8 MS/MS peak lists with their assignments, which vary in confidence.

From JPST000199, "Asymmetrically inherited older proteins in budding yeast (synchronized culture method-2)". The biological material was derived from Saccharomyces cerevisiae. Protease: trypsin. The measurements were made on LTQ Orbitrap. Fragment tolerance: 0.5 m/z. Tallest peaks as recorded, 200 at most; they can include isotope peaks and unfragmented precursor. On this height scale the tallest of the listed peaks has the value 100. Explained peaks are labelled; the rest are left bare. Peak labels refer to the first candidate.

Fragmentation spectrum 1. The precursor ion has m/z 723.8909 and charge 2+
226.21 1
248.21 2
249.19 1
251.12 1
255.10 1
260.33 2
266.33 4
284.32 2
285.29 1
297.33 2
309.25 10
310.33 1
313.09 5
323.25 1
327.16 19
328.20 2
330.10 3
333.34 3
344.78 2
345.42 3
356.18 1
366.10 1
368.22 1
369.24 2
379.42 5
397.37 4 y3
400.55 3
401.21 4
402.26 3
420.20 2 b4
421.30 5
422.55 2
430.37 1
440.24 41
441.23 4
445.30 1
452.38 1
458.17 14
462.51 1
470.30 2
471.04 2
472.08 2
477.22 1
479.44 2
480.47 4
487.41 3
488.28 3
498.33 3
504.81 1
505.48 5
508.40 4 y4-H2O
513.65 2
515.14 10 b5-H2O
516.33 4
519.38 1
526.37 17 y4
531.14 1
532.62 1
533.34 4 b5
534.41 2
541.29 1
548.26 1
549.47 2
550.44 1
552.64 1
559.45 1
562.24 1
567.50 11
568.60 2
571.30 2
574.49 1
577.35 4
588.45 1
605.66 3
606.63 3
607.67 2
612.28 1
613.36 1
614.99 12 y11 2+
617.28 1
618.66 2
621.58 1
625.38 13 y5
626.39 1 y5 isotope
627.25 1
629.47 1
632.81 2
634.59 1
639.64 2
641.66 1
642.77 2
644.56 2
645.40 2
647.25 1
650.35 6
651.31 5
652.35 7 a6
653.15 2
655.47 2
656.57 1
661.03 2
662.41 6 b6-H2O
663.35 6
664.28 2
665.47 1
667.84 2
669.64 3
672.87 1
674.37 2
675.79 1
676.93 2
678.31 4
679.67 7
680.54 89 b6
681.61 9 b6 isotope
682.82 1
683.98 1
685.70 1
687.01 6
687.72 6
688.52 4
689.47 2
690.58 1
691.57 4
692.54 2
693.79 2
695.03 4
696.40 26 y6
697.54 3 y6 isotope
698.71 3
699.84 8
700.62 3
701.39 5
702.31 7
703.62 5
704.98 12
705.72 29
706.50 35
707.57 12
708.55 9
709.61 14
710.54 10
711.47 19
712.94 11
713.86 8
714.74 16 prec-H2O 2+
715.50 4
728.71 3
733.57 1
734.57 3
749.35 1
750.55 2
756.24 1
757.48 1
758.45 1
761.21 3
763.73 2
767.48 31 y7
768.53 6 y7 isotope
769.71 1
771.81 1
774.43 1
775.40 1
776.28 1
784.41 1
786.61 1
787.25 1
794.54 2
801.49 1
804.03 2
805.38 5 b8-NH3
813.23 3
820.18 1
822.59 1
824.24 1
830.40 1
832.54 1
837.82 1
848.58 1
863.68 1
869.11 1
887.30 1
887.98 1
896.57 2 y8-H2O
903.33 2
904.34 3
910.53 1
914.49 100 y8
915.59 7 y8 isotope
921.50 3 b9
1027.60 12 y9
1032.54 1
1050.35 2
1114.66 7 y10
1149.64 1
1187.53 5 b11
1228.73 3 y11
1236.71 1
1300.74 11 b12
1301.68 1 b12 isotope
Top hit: FANSIFAAVEHIK - almost certain

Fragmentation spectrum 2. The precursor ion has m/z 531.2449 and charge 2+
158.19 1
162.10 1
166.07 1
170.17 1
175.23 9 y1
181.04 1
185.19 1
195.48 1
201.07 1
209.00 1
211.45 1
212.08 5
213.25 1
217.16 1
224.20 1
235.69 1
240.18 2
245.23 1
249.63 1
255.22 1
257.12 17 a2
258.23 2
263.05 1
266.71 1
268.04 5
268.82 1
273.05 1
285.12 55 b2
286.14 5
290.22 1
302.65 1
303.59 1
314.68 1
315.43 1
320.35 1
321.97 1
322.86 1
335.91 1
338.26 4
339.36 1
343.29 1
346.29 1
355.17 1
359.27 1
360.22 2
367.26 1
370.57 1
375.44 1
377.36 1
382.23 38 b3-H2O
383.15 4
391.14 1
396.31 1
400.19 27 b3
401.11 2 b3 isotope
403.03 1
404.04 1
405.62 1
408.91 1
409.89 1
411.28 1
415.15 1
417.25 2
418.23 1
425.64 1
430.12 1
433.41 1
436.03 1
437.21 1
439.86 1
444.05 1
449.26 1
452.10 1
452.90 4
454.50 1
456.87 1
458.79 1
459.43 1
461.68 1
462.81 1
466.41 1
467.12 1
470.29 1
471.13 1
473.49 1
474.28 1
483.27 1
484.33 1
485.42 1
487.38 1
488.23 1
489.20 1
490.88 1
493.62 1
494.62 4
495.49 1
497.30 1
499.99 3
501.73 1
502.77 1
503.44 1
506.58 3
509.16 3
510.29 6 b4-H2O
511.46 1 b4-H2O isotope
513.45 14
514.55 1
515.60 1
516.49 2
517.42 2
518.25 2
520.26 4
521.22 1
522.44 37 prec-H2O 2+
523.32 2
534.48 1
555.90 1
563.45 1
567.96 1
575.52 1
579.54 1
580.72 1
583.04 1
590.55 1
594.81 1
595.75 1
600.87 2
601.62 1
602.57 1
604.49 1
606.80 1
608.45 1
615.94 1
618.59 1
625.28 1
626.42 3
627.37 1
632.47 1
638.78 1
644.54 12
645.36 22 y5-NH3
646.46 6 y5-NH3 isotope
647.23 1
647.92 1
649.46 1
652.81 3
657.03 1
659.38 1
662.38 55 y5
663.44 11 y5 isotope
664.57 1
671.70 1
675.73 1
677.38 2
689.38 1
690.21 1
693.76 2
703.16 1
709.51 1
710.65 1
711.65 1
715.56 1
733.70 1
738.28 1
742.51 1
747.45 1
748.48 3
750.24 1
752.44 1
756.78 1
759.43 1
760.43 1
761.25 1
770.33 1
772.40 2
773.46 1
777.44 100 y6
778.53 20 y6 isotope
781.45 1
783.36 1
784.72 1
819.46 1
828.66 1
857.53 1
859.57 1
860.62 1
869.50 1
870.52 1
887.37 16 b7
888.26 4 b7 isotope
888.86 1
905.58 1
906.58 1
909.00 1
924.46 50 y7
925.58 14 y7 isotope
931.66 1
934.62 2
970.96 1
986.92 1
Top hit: HFDQPFDR - almost certain

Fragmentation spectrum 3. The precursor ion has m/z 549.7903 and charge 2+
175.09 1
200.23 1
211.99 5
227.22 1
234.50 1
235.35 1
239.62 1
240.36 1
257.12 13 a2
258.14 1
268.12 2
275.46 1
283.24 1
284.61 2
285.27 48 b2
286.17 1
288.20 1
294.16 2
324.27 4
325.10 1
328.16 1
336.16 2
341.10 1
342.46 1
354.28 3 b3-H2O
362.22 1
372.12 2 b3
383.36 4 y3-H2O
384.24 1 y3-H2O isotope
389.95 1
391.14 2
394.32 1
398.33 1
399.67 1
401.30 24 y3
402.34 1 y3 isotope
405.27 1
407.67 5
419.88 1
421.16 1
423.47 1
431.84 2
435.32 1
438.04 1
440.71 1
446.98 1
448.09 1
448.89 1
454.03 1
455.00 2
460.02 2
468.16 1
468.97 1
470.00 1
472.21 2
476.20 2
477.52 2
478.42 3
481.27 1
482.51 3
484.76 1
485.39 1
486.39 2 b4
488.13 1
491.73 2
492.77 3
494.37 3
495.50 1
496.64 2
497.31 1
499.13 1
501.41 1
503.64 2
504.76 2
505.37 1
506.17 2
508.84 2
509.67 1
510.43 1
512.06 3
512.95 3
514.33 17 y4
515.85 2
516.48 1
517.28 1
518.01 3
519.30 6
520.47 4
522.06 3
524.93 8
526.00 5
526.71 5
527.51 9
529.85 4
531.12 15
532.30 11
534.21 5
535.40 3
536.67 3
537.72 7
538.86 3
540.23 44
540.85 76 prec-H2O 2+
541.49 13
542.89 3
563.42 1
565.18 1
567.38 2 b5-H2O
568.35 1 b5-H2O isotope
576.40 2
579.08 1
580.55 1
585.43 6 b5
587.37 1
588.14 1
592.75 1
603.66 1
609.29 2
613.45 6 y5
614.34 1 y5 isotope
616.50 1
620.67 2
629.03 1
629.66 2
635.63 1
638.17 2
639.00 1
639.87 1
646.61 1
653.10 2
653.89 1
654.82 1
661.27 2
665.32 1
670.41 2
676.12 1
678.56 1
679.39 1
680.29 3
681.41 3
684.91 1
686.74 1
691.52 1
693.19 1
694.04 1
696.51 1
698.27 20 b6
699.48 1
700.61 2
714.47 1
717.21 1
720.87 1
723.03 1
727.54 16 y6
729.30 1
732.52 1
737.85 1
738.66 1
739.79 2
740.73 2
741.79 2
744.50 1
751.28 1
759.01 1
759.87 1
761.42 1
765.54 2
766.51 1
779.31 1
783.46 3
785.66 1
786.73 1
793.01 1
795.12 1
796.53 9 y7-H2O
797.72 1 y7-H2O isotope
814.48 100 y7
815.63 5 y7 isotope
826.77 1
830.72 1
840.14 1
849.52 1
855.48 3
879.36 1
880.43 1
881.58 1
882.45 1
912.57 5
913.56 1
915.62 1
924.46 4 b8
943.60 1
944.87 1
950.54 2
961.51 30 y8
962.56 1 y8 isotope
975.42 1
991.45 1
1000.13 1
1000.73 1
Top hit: HFSNVIPER - almost certain

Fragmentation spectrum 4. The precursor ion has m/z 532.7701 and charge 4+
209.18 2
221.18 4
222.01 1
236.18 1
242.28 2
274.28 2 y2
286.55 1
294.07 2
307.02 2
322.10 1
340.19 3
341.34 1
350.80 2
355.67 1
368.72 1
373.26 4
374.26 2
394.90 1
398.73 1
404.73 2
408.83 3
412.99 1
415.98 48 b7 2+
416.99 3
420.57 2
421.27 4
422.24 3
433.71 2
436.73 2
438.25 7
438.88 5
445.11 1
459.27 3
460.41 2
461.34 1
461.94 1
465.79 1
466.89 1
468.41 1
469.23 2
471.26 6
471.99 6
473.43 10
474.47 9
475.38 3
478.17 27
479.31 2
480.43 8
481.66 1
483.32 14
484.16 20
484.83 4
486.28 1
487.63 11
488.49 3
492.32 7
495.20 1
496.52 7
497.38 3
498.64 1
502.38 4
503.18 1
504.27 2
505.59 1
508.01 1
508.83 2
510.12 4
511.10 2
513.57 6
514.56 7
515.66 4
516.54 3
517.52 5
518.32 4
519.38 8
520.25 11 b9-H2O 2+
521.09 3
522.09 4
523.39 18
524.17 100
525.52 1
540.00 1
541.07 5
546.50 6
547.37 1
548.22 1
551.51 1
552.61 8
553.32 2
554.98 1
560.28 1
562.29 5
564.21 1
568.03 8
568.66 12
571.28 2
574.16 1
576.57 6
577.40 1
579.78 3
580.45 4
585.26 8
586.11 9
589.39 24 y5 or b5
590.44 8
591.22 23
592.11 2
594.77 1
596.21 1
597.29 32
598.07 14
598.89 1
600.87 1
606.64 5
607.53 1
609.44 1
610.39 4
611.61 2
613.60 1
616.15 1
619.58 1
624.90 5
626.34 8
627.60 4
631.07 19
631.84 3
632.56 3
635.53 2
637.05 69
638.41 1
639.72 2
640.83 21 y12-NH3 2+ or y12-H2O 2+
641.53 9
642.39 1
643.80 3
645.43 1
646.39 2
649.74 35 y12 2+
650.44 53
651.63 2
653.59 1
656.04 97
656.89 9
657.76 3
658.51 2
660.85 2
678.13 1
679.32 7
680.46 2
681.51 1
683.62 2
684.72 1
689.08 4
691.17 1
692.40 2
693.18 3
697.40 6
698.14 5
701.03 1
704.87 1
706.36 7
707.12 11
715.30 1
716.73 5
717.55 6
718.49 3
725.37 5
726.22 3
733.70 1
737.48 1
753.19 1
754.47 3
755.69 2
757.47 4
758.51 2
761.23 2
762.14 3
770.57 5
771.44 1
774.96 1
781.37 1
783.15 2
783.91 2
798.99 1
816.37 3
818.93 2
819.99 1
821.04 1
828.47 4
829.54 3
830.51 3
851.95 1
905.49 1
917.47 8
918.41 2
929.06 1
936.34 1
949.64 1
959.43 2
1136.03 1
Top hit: TETKEQNEPKPVTGGEEVR - highly likely

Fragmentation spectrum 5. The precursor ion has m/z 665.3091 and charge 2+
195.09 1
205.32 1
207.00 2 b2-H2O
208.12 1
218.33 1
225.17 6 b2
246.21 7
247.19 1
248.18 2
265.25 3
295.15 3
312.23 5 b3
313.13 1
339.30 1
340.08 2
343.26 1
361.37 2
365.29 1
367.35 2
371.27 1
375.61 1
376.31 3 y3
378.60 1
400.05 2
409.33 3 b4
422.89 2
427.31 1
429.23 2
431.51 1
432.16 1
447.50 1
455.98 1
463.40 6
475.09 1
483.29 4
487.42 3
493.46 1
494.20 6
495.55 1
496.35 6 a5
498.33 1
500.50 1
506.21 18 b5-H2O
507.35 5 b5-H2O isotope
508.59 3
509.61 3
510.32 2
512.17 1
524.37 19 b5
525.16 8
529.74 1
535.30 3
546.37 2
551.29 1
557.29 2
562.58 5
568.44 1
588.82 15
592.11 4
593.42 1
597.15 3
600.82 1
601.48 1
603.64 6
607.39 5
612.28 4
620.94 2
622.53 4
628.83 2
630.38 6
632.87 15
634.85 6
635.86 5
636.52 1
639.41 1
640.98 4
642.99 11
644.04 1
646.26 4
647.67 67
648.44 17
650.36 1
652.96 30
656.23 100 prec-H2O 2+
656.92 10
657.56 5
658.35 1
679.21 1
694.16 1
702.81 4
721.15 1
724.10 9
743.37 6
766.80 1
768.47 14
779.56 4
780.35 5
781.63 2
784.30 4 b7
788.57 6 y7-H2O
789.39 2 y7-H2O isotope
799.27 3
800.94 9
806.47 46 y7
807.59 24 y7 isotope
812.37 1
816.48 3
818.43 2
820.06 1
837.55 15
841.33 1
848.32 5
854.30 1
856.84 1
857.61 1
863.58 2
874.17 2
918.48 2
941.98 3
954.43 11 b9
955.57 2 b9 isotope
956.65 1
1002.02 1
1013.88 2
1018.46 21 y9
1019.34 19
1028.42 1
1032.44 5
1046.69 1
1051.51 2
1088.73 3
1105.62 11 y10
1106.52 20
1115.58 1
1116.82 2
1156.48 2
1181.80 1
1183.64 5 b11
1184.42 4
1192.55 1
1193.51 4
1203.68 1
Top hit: HSSPDPYGINDK - almost certain

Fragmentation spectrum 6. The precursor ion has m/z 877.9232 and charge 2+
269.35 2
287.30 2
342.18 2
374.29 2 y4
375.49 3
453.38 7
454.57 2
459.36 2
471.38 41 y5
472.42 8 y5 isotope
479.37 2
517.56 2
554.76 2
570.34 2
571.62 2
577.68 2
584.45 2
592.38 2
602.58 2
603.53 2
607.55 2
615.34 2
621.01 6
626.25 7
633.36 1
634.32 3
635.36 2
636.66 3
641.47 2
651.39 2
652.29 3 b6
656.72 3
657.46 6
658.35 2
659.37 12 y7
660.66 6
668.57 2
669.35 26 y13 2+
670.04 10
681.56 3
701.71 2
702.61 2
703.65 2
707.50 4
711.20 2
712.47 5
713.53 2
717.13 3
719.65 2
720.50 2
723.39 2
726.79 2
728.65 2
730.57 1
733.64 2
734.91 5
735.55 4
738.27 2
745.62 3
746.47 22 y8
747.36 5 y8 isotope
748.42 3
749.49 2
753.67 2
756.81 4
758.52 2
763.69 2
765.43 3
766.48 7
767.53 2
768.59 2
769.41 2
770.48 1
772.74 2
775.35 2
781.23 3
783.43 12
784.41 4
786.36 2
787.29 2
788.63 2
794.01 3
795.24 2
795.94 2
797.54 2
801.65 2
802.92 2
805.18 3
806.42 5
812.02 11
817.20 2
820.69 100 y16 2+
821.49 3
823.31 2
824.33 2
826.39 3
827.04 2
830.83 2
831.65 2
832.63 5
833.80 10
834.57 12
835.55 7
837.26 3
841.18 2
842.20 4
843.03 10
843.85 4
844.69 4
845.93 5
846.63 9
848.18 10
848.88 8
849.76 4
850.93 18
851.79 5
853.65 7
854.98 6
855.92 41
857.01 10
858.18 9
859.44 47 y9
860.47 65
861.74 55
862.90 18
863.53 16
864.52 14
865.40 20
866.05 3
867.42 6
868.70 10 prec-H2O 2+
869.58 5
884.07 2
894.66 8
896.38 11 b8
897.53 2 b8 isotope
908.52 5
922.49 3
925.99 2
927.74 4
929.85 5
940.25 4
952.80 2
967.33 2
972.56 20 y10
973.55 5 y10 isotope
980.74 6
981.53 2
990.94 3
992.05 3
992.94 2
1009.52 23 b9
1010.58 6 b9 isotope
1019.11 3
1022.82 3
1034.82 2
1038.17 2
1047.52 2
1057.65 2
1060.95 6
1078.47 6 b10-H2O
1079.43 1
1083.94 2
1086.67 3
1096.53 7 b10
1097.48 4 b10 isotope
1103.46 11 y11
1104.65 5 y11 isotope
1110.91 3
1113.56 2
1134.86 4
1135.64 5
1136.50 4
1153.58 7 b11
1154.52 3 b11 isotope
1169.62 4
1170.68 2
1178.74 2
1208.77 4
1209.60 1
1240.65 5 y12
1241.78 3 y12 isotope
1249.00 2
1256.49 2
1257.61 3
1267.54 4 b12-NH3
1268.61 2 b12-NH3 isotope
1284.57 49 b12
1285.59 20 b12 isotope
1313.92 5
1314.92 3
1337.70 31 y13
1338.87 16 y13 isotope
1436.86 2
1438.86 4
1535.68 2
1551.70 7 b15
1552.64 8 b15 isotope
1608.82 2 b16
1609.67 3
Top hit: DGNMPHMIISGMPGIGK - almost certain

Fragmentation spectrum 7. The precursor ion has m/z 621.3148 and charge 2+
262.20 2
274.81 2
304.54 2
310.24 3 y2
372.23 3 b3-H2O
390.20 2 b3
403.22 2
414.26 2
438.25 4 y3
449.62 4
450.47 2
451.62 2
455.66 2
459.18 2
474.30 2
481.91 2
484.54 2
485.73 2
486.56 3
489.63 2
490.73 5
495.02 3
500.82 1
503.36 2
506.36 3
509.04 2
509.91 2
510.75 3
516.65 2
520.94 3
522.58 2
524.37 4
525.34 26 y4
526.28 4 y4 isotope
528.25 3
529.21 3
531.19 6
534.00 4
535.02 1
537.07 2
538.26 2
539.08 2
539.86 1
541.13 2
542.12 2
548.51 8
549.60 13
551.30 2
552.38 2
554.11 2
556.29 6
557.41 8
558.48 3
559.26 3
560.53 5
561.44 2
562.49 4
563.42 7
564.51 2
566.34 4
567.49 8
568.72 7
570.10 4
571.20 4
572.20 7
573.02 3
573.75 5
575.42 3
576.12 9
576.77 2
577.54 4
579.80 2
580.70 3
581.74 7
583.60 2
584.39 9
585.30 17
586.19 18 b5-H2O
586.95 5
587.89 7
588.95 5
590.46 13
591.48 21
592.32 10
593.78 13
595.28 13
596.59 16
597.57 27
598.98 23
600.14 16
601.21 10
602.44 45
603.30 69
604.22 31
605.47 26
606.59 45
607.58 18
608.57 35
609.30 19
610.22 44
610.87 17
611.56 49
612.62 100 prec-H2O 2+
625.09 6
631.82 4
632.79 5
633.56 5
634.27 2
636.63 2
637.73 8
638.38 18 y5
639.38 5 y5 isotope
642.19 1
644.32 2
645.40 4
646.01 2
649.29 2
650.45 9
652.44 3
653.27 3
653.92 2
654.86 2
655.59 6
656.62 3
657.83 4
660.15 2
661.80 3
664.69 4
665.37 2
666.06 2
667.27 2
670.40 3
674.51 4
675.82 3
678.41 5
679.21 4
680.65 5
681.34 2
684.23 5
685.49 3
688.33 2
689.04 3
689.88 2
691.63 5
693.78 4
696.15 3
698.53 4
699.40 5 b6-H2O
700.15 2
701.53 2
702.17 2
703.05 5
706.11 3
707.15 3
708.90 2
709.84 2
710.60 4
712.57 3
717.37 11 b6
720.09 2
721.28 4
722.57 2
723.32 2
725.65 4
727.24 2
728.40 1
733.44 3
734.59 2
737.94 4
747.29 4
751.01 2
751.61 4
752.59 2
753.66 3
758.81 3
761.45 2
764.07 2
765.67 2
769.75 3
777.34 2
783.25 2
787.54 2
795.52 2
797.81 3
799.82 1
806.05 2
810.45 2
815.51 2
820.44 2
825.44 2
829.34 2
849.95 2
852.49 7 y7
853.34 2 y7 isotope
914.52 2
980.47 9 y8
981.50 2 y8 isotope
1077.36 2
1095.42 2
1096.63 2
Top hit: C[Carbamidomethyl]TQTLLSQYK - about even

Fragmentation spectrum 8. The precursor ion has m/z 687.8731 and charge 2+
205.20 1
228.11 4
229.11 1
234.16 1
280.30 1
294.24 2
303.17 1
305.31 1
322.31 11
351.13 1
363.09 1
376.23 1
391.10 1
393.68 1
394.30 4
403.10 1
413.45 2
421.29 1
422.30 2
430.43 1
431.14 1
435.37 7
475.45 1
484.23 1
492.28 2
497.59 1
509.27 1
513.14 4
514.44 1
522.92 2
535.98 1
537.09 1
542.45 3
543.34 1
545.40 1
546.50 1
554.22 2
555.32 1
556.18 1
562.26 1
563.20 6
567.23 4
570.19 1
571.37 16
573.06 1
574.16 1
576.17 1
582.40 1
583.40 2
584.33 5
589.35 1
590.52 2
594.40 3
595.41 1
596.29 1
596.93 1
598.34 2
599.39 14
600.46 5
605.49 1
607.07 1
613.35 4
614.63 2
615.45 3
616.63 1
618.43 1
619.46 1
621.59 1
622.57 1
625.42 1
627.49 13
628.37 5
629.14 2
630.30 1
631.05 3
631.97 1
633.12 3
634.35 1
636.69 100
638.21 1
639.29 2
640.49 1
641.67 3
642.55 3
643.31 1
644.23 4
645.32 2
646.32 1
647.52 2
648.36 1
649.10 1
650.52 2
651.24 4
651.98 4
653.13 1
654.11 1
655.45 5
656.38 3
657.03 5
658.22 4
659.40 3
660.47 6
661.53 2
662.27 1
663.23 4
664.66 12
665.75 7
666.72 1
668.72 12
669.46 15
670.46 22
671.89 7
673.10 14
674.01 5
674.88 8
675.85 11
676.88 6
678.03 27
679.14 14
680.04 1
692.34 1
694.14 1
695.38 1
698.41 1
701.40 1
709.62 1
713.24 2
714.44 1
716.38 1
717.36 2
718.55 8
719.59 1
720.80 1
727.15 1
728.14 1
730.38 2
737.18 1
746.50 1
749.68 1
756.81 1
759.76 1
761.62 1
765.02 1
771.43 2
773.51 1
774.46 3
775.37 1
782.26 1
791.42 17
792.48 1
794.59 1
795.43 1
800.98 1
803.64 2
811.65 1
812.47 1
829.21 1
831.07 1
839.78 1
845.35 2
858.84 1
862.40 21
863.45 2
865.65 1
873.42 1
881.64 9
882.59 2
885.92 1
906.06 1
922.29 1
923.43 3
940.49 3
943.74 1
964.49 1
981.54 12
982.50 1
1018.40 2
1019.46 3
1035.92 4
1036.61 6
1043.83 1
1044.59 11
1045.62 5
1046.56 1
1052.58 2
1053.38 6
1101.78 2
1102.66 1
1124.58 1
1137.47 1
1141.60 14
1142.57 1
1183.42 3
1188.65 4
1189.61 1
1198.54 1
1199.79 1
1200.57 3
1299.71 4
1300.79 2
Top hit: none found